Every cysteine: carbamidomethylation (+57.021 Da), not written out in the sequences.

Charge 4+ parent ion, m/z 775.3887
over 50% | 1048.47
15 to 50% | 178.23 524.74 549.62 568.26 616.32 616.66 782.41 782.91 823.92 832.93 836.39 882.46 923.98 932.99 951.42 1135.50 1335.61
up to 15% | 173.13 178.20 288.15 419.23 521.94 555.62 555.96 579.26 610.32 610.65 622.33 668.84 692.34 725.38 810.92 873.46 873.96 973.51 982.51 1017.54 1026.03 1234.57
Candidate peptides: {"LK(+114.04)TNHIGHTGYLNTVTVSPDGSLCASGGK": "90%"}
Modifications: a diglycine remnant of ubiquitin on K2 | Chemical formula: C131H212N40O45S | Calculated mass: 3097.5251 Da | Error: +0.2 ppm | From protein: Small ribosomal subunit protein RACK1 (RACK1, P63244) | Organism: Homo sapiens | Precursor neutral mass: 3097.526 Da | Residues whose order the peaks leave open: L1-Y11, G21-S22, A25-K29
Fragment ions:
* 288.15 = TVS internal
* 419.23 = y5
* 521.94 = b13(3+)
* 524.74 = y11(2+)
* 555.62 = b14(3+)
* 555.96 = b14(3+) M+1
* 568.26 = y12(2+)
* 579.26 = y6
* 622.33 = b16(3+)
* 668.84 = b11(2+)
* 692.34 = y7
* 725.38 = b12(2+)
* 782.41 = b13(2+)
* 782.91 = b13(2+) M+1
* 823.92 = b14-18(2+)
* 832.93 = b14(2+)
* 836.39 = y9
* 873.46 = b15-18(2+)
* 873.96 = b15-17(2+)
* 882.46 = b15(2+)
* 923.98 = b16-18(2+)
* 932.99 = b16(2+)
* 951.42 = y10
* 973.51 = b17-18(2+)
* 982.51 = b17(2+)
* 1026.03 = b18(2+)
* 1048.47 = y11
* 1135.50 = y12
* 1234.57 = y13
* 1335.61 = y14

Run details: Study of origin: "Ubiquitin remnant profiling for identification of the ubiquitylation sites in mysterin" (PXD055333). This one is from Homo sapiens. Conditions of this sample: strain: HEK293T; material: cells; genotype: mysterin RING finger mutant (H4014N) overexpression; extract: K-ε-GG ubiquitin remnant peptide enrichment. The proteins underwent trypsin digestion. These are HCD spectra acquired on Orbitrap Fusion Lumos.